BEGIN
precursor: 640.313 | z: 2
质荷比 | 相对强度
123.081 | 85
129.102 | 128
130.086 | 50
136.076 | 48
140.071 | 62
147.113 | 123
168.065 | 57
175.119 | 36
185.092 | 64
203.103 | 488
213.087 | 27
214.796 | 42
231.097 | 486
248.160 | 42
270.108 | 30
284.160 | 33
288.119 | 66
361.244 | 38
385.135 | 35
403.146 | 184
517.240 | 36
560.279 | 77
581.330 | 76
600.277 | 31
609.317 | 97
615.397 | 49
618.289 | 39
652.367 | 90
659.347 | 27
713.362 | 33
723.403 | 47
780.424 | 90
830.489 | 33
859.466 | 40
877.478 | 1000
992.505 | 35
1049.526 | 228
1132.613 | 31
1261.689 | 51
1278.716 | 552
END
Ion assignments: 129.102 y1-H2O; 130.086 y1-NH3; 136.076 immonium Y; 147.113 y1; 203.103 a2; 213.087 b2-H2O; 231.097 b2; 270.108 b3-H2O; 288.119 b3; 361.244 y3; 385.135 b4-H2O; 403.146 b4; 517.240 int PGAAGY; 581.330 y5; 652.367 y6; 723.403 y7; 780.424 y8; 859.466 y9-H2O; 877.478 y9; 992.505 y10; 1049.526 y11
Sequences that fit:
* TEGDPGAAGYTIK: secure
Chemical formula: C55H86N14O21 | Matched intensity: 70% | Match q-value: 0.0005 | Neutral mass: 1278.611 Da

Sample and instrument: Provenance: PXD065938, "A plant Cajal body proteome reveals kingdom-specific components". The biological material was derived from Nicotiana benthamiana. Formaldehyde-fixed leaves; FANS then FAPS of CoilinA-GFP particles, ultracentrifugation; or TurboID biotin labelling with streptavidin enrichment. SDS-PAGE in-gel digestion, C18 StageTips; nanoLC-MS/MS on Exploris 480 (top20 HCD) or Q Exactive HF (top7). Protease: trypsin. Fragment m/z values are singly charged equivalents where a charge could be assigned, and as recorded otherwise.